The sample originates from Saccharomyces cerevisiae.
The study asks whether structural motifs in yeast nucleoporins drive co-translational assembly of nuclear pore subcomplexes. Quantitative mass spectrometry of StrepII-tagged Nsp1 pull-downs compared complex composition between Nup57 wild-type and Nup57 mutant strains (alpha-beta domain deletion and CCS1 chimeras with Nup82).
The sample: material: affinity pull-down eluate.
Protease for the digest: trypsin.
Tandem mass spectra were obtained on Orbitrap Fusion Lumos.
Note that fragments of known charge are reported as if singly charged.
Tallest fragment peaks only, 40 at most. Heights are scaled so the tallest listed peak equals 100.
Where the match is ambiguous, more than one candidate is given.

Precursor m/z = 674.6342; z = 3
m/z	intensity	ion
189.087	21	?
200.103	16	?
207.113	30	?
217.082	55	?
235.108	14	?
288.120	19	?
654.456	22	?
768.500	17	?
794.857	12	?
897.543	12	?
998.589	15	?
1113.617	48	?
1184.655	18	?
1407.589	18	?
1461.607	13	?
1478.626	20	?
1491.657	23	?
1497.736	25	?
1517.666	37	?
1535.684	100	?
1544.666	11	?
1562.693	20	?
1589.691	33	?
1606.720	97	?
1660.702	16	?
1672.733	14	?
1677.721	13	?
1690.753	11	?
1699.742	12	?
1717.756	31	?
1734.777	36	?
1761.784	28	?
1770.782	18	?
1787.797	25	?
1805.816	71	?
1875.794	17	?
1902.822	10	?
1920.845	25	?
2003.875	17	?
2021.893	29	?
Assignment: no reliable match